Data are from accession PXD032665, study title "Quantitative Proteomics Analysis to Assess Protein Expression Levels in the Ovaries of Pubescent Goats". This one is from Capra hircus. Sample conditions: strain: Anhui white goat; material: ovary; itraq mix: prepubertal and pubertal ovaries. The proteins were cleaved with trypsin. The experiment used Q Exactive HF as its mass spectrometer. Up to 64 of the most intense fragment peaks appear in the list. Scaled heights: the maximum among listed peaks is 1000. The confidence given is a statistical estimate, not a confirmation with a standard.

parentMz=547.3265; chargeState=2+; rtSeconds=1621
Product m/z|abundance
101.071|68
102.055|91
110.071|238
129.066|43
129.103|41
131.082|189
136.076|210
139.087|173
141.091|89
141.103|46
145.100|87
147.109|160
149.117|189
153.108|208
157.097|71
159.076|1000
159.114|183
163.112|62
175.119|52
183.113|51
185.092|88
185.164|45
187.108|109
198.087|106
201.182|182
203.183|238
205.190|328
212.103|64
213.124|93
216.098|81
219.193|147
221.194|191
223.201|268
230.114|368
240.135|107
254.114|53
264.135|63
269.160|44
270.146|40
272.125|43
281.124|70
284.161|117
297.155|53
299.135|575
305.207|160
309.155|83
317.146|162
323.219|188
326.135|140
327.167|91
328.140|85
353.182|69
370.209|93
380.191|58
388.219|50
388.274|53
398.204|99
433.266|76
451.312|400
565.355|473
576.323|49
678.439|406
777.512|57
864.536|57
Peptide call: TGASVLNK[iTRAQ8plex] (very strong)
Mods: an iTRAQ 8-plex tag on K8; Elemental formula: C40[13C]7H84N13[15N]O15; Calculated monoisotopic mass: 1092.6446 Da; Precursor error: -5.6 ppm; Matched intensity: 44%; Bond coverage: 6 of 7; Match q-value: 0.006; Order taken from the database: T1-G2
Peak identities: 101.07 [int. GA-CO] | 129.07 [int. GA] | 131.08 [a2] | 159.08 [b2] | 187.11 [int. SV] | 198.09 [int. GAS-H2O] | 212.10 [b3-H2O] | 216.10 [int. GAS] | 230.11 [b3] | 299.14 [b4-H2O] | 317.15 [b4] | 398.20 [b5-H2O] | 451.31 [y1] | 565.36 [y2] | 678.44 [y3] | 777.51 [y4] | 864.54 [y5]